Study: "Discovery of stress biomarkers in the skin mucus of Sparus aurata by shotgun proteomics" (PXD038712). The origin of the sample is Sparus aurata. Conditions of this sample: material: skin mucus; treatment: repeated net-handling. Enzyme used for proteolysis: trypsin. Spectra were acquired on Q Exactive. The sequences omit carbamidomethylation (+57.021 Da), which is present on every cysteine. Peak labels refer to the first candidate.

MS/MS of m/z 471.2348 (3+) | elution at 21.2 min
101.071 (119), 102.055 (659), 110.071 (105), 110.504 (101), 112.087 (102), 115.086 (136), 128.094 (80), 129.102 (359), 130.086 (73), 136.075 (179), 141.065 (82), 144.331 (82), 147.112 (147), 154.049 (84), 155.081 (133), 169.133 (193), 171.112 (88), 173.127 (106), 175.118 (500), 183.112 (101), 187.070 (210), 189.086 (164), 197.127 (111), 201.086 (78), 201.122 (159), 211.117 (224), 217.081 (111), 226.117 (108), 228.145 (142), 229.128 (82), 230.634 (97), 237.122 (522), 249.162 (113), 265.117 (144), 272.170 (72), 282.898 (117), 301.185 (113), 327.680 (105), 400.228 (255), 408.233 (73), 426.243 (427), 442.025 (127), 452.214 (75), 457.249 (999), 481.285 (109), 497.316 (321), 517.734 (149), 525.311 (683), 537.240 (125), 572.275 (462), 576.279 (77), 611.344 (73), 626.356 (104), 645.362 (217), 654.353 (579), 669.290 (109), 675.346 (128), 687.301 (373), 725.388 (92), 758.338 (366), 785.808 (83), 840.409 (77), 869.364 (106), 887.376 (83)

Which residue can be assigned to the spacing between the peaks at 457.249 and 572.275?
Spacing 115.026 -> aspartate (D), residue mass 115.027.

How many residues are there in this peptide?
A total of 13 residues.

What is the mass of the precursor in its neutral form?
1410.683 Da, from (m/z − 1.00728) × 3.

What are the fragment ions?
imm Q 101.071, imm E 102.055, imm R-NH3 112.087, internal-GP 155.081, internal-TV-CO 173.127, y(1) 175.118, internal-TV-H2O 183.112, internal-AD 187.070, internal-EA 201.086, internal-TV 201.122, b(2)-NH3 211.117, internal-PQ 226.117, b(2) 228.145, y(4)^2 229.128, b(6)^2 327.680, y(3) 400.228, b(4)-H2O 408.233, b(4) 426.243, y(4) 457.249, a(5) 497.316, b(5) 525.311, y(5) 572.275, a(6) 626.356, b(6) 654.353, y(6)-H2O 669.290, y(6) 687.301, b(7) 725.388, y(7) 758.338, b(8) 840.409, y(8)-H2O 869.364, y(8) 887.376

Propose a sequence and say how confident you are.
ARPTVEADDGPQR (near certain, 99%)

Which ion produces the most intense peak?
The ion y(4) gives the peak at m/z 457.249; it corresponds to the last 4 residues (GPQR), charge 1+.